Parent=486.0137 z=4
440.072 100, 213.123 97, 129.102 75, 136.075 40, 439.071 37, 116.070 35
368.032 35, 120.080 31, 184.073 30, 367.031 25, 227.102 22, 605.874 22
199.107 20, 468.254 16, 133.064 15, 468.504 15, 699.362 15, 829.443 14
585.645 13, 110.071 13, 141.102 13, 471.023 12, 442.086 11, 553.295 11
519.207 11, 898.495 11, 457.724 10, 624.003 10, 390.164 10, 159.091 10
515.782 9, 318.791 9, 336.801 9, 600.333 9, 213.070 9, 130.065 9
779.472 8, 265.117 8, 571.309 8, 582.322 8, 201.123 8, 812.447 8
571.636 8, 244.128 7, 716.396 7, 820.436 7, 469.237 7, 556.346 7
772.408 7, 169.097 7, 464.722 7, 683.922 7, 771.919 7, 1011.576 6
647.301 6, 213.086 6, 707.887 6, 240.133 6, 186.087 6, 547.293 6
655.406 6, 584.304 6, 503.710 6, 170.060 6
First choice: APEYEKIANILKDKDPP [90%]
Modified residues: none
Calculated monoisotopic mass: 1940.0255 Da
Error: +0.1 ppm
Bonds covered: 6 of 16
From protein: Protein disulfide-isomerase A4 (PDIA4, P13667)
Species: Homo sapiens
Precursor neutral mass: 1940.026 Da
Order taken from the database: E3-I10, K12-D15
Fragment assignments: 116.07 [y1+], 213.12 [y2+], 699.36 [y6+], 812.45 [y7+], 624.00 [y16+++], 468.25 [y16++++], 169.10 [b2+], 547.29 [y10-NH3++], 141.10 [a2+], 390.16 [internal PEY], 519.21 [internal PEYE], 647.30 [internal PEYEK], 136.08 [immonium Y], 468.50 [y16++++ 13C]

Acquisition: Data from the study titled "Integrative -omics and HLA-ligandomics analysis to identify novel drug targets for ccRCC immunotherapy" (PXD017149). The sample was sourced from Homo sapiens. Conditions of this sample: material: tumor tissue; clinical group: clear cell renal cell carcinoma; extract: HLA class II peptides (Tü39 and L243 immunoprecipitation). Proteolytic digestion was not part of the sample preparation. Mass spectrometer LTQ Orbitrap, fragmentation HCD.